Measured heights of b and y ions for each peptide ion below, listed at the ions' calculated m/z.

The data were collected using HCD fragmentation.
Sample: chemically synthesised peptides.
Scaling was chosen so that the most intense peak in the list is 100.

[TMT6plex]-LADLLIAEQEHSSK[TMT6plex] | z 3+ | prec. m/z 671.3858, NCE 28
344.203 (rel. 72) <y4++>
376.276 (rel. 31) <y1+>
408.724 (rel. 19) <y5++>
463.308 (rel. 36) <y2+>
472.754 (rel. 31) <y6++>
529.318 (rel. 25) <b3+>
537.275 (rel. 19) <y7++>
550.340 (rel. 100) <y3+>
572.793 (rel. 14) <y8++>
629.335 (rel. 11) <y9++>
642.402 (rel. 14) <b4+>
687.399 (rel. 72) <y4+>
731.909 (rel. 64) <b11++>
742.420 (rel. 22) <y11++>
755.486 (rel. 64) <b5+>
775.425 (rel. 33) <b12++>
816.441 (rel. 31) <y5+>
868.570 (rel. 39) <b6+>
939.608 (rel. 33) <b7+>
944.500 (rel. 11) <y6+>
1068.650 (rel. 28) <b8+>
1325.751 (rel. 28) <b10+>

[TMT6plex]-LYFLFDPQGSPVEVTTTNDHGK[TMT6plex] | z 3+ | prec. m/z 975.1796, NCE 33
285.682 (rel. 13) <y3++>
343.254 (rel. 20) <b1+>
376.276 (rel. 49) <y1+>
433.297 (rel. 26) <y2+>
450.740 (rel. 7) <y6++>
501.264 (rel. 14) <y7++>
506.318 (rel. 16) <b2+>
551.788 (rel. 13) <y8++>
570.356 (rel. 30) <y3+>
601.322 (rel. 14) <y9++>
653.386 (rel. 23) <b3+>
665.844 (rel. 11) <y10++>
685.383 (rel. 13) <y4+>
763.904 (rel. 36) <y12++>
766.470 (rel. 32) <b4+>
799.426 (rel. 16) <y5+>
807.420 (rel. 8) <y13++>
835.931 (rel. 8) <y14++>
900.474 (rel. 15) <y6+>
913.539 (rel. 21) <b5+>
948.487 (rel. 34) <y16++>
1001.521 (rel. 21) <y7+>
1028.565 (rel. 100) <b6+>
1102.569 (rel. 28) <y8+>
1201.637 (rel. 11) <y9+>
1330.680 (rel. 8) <y10+>
1397.730 (rel. 22) <b10+>

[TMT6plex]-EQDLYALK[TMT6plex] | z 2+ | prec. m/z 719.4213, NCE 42
359.213 (rel. 43) <b1+>
376.276 (rel. 50) <y1+>
487.271 (rel. 17) <b2+>
489.360 (rel. 22) <y2+>
560.397 (rel. 19) <y3+>
602.298 (rel. 100) <b3+>
715.382 (rel. 26) <b4+>
723.460 (rel. 9) <y4+>
836.544 (rel. 5) <y5+>
878.446 (rel. 17) <b5+>
949.483 (rel. 10) <b6+>
1062.567 (rel. 3) <b7+>
1079.630 (rel. 1) <y7+>

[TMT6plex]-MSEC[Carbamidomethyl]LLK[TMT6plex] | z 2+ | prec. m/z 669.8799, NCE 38
361.211 (rel. 52) <b1+>
376.276 (rel. 100) <y1+>
448.243 (rel. 20) <b2+>
489.360 (rel. 43) <y2+>
577.285 (rel. 33) <b3+>
602.444 (rel. 17) <y3+>
737.316 (rel. 47) <b4+>
762.474 (rel. 20) <y4+>
850.400 (rel. 37) <b5+>
891.517 (rel. 8) <y5+>
963.484 (rel. 19) <b6+>
978.549 (rel. 26) <y6+>

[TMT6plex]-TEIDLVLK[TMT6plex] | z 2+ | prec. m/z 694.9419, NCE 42
331.218 (rel. 33) <b1+>
376.276 (rel. 73) <y1+>
460.260 (rel. 63) <b2+>
489.360 (rel. 48) <y2+>
573.345 (rel. 13) <b3+>
588.428 (rel. 18) <y3+>
688.371 (rel. 100) <b4+>
701.512 (rel. 22) <y4+>
801.456 (rel. 39) <b5+>
816.539 (rel. 10) <y5+>
900.524 (rel. 23) <b6+>
929.623 (rel. 4) <y6+>
1013.608 (rel. 5) <b7+>
1058.666 (rel. 3) <y7+>

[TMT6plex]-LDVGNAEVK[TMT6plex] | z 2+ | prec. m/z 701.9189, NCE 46
343.254 (rel. 25) <b1+>
376.276 (rel. 28) <y1+>
458.281 (rel. 100) <b2+>
475.344 (rel. 15) <y2+>
557.350 (rel. 11) <b3+>
604.387 (rel. 5) <y3+>
614.371 (rel. 12) <b4+>
675.424 (rel. 5) <y4+>
728.414 (rel. 22) <b5+>
789.467 (rel. 2) <y5+>
799.451 (rel. 9) <b6+>
846.488 (rel. 4) <y6+>
928.494 (rel. 8) <b7+>
945.557 (rel. 2) <y7+>
1027.562 (rel. 1) <b8+>
1060.584 (rel. 1) <y8+>

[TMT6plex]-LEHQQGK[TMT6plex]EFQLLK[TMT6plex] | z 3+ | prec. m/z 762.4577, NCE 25
343.254 (rel. 33) <b1+>
376.276 (rel. 68) <y1+>
472.297 (rel. 50) <b2+>
489.360 (rel. 32) <y2+>
602.444 (rel. 25) <y3+>
609.356 (rel. 21) <b3+>
640.380 (rel. 31) <b7++>
704.901 (rel. 70) <b8++>
710.950 (rel. 32) <y8++>
737.414 (rel. 17) <b4+>
774.979 (rel. 48) <y9++>
778.435 (rel. 43) <b9++>
839.009 (rel. 44) <y10++>
842.465 (rel. 47) <b10++>
865.473 (rel. 11) <b5+>
877.571 (rel. 26) <y5+>
899.007 (rel. 63) <b11++>
907.538 (rel. 100) <y11++>
955.549 (rel. 46) <b12++>
972.059 (rel. 64) <y12++>
1006.613 (rel. 17) <y6+>

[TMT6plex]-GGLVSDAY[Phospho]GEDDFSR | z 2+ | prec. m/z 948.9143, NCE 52
175.119 (rel. 80) <y1+>
262.151 (rel. 19) <y2+>
287.192 (rel. 52) <b1+>
344.213 (rel. 100) <b2+>
409.219 (rel. 60) <y3+>
457.297 (rel. 83) <b3+>
524.246 (rel. 18) <y4+>
556.366 (rel. 22) <b4+>
639.273 (rel. 4) <y5+>
643.398 (rel. 8) <b5+>
758.425 (rel. 44) <b6+>
825.337 (rel. 3) <y7+>
829.462 (rel. 7) <b7+>